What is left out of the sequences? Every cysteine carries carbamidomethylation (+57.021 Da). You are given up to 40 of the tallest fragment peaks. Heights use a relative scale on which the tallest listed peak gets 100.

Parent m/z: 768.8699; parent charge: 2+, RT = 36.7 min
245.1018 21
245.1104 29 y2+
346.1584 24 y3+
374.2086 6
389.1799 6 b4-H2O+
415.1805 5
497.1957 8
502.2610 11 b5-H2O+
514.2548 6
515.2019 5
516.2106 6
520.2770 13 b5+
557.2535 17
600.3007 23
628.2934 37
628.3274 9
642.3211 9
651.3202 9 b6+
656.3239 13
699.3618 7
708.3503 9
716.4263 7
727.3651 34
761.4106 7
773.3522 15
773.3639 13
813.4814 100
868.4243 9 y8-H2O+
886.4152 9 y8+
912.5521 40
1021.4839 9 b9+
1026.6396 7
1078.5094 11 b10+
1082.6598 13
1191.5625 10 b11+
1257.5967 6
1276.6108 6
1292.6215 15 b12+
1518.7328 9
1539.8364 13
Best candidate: AYATLMQQNGLTPE (90%)
Chemical formula: C66H105N17O23S
Calculated monoisotopic mass: 1535.7290 Da
Precursor mass error: -2.4 ppm
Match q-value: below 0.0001
Precursor neutral mass: 1535.725 Da
Termini: one end was not made by the enzyme
Residues the ladder does not order: A1-L5, Q7-N9, P13-E14

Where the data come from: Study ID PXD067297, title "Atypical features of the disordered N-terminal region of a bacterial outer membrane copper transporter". The sample material stems from Caulobacter vibrioides NA1000. Sample conditions: strain: NA1000; medium: PYE. Digestion: trypsin. The measurements were made on timsTOF Pro.